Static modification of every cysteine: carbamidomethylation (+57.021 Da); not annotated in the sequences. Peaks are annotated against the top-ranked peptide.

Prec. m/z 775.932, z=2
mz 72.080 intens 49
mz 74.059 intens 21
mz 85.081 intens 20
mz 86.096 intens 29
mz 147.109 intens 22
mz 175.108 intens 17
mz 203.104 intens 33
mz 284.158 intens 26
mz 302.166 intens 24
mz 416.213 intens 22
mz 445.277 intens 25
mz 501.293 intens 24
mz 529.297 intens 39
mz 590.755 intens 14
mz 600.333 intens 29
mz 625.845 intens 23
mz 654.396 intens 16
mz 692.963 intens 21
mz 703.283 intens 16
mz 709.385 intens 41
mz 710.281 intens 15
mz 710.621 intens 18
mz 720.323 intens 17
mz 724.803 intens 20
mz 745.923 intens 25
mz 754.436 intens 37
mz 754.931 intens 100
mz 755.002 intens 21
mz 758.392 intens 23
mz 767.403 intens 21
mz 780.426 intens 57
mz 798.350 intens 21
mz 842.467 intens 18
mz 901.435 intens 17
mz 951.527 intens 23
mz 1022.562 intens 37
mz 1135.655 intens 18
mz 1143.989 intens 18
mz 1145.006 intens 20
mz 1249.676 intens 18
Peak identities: 445.28 = y4, 709.39 = y6, 780.43 = y7, 951.53 = y8, 1022.56 = y9, 1135.66 = y10, 1249.68 = y11, 203.10 = b2, 302.17 = b3, 416.21 = b4, 529.30 = b5, 600.33 = b6, 842.47 = b8, 284.16 = b3-H2O, 74.06 = a1, 175.11 = a2, 767.40 = precursor-NH3++, 72.08 = imm(V), 86.10 = imm(L/I)
Ranked matches:
1. TTVNLAK(+43.01)ATYNALK (confidence 0.90)
Theoretical neutral mass: 1549.8464 Da
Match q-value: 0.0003
Order not shown by the fragments: T9-Y10, N11-K14

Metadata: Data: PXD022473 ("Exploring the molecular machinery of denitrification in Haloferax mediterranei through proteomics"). Species sampled: Haloferax mediterranei ATCC 33500. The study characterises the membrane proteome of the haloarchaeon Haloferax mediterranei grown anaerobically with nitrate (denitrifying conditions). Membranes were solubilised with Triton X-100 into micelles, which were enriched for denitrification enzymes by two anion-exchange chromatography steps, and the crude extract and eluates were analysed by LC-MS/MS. Sample details: strain: R-4 (ATCC 33500); material: membrane fraction (detergent micelles); genotype: wild type; treatment: anaerobic with 50 mM nitrate (denitrifying); time: 6 days anaerobic incubation; medium: 20% salt water with 0.5% yeast extract; extract: Triton X-100 solubilised membrane proteins; method: reversed-phase peptide LC, positive ESI QTOF, Auto MS/MS. The digest was prepared with trypsin. The fragments were produced by CID.